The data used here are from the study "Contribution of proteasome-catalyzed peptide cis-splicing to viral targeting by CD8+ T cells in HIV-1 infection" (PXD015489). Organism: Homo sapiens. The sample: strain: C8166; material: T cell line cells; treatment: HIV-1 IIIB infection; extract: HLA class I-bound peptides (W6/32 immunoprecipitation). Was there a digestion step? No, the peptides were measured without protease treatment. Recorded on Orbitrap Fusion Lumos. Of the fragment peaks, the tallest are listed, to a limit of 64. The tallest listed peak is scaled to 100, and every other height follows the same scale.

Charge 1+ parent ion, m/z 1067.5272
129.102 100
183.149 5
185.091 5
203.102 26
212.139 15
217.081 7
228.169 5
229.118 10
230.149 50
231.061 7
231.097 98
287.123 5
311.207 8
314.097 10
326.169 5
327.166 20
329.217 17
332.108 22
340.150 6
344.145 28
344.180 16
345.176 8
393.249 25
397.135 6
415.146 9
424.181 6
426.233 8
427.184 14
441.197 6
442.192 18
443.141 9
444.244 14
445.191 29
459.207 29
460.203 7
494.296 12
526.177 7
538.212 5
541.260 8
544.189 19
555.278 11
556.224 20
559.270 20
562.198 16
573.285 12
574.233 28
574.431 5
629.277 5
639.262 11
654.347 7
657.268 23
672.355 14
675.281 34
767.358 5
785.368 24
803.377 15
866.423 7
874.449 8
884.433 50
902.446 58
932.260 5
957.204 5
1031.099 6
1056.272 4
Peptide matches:
1) TEIDDTKVF, probability 0.99
Intensity explained: 66% | Bond coverage: 7 of 8
Ions assigned: 231.097 = b2; 902.446 = b8; 230.149 = int(TK); 884.433 = b8-H2O; 675.281 = b6; 459.207 = b4; 445.191 = int(IDDT); 574.233 = b5; 344.145 = int(IDD); 203.102 = a2; 393.249 = y3; 785.368 = b7-H2O; 657.268 = b6-H2O; 332.108 = int(DDT); 556.224 = b5-H2O; 327.166 = int(DTK-H2O); 329.217 = int(TKV); 344.180 = b3; 212.139 = int(TK-H2O); 803.377 = b7; 444.244 = int(DTKV); 494.296 = y4; 314.097 = int(DDT-H2O); 229.118 = int(ID); 311.207 = int(TKV-H2O); 874.449 = a8; 345.176 = int(DTK); 460.203 = int(DDTK); 231.061 = int(DD); 217.081 = int(DT); 441.197 = b4-H2O; 228.169 = int(KV)